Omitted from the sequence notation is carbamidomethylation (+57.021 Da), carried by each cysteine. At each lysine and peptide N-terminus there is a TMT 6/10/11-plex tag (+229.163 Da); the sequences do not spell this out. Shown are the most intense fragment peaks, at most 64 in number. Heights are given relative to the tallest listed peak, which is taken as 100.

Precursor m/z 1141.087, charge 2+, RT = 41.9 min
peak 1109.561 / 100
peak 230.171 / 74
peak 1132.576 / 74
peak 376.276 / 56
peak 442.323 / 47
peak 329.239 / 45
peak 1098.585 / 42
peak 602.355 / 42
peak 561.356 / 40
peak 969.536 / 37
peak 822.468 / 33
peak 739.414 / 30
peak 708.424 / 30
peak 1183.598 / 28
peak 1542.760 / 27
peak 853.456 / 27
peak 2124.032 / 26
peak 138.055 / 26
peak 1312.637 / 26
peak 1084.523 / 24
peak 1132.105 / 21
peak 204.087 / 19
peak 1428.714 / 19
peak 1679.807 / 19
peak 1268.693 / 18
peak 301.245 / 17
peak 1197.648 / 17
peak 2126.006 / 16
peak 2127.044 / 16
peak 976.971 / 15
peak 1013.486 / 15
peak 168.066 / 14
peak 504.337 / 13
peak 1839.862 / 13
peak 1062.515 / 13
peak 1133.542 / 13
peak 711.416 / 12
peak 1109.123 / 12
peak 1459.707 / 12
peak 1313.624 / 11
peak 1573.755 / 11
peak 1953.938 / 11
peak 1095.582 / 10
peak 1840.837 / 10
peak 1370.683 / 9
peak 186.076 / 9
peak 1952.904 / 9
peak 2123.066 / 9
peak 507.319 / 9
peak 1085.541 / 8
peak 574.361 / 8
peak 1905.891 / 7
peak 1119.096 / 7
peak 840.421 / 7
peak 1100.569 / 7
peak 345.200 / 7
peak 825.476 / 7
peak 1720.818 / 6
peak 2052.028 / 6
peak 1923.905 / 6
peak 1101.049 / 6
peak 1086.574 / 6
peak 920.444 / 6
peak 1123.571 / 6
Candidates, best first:
- VLCHNCAVEFNFGQK | high
Formula: C95[13C]8H159N25[15N]2O27S2
Bond coverage: 14 of 14
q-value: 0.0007
Peak identities: 376.276 y1, 504.337 y2, 561.356 y3, 708.424 y4, 822.468 y5, 969.536 y6, 1098.585 y7, 1197.648 y8, 1268.693 y9, 1428.714 y10, 1542.760 y11, 1679.807 y12, 840.421 y12^2, 1839.862 y13, 976.971 y14^2, 329.239 b1, 442.323 b2, 602.355 b3, 739.414 b4, 853.456 b5, 1013.486 b6, 1084.523 b7, 1183.598 b8, 1312.637 b9, 1459.707 b10, 1573.755 b11, 1720.818 b12, 1905.891 b14, 301.245 a1, 574.361 a3, 711.416 a4, 1132.576 parent-17^2, 230.171 intact tag

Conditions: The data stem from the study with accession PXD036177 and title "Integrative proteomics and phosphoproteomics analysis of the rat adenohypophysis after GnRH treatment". The sample was taken from Rattus norvegicus. Proteins were digested with trypsin. Fragmentation was carried out by HCD, with Q Exactive HF as the instrument.